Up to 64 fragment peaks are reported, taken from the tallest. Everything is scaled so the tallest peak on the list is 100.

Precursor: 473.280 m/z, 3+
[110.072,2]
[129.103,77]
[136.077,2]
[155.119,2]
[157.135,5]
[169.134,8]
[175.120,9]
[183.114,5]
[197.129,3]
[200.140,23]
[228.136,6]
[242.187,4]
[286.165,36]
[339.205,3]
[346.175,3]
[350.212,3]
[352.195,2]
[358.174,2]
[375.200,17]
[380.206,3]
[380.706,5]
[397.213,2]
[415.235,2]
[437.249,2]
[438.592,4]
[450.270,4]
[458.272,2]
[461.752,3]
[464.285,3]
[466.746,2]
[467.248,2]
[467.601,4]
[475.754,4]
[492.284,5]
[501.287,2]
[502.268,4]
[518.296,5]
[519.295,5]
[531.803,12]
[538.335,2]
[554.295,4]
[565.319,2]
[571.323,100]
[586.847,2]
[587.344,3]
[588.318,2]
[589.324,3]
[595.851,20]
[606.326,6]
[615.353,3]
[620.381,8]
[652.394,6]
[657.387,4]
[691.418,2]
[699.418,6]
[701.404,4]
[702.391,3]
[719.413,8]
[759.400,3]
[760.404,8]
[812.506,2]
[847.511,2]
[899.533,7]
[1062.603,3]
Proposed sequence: NLKYSLKPVAER
Estimated confidence: 0.99
Chemical formula: C64H108N18O18 | Matched intensity: 67% | Bond coverage: 9 of 11 | Protein match: Phosphoglycerate kinase (pgk, A0A8S0WDY2) | Protein positions: 69-80 | Protein's organism: Acididesulfobacillus acetoxydans | Precursor neutral mass: 1416.818 Da | Stretches of unproven order: P8-V9, A10-E11
Matched peaks:
y5: 571.323
y5^2: 286.165
a2: 200.140
y10^2: 595.851
y3: 375.200
y9^2: 531.803
y1: 175.120
b6: 719.413
PV-CO internal: 169.134
y8: 899.533
y6: 699.418
b5: 606.326
y11^2: 652.394
b2: 228.136
b4: 519.295
LKYS internal: 492.284
LK internal: 242.187
p-NH3^3: 467.601
b6-H2O: 701.404
y8^2: 450.270
y5-NH3: 554.295
b4-NH3: 502.268
y9: 1062.603
b6-NH3: 702.391
PV internal: 197.129
y10-NH3^2: 587.344
b3-NH3: 339.205
y6^2: 350.212
Y immonium: 136.077
b5-H2O: 588.318
y3-NH3: 358.174
a6: 691.418
y7: 812.506
b7: 847.511
b4-H2O: 501.287
PVAE internal: 397.213
y10-H2O^2: 586.847

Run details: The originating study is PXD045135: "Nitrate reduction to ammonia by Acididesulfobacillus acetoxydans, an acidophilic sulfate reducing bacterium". Sample origin: Acididesulfobacillus acetoxydans. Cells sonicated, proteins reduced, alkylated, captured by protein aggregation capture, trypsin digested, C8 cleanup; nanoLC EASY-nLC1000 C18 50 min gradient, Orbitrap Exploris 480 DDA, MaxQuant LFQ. Conditions of this sample: strain: DSM 29876; material: cells; medium: anoxic basal medium with glycerol and yeast extract; time: mid-exponential phase; treatment: sulfate as electron acceptor (20 mM sulfate). The proteins underwent trypsin digestion. Instrument used: Orbitrap Exploris 480. Fragmentation used: HCD.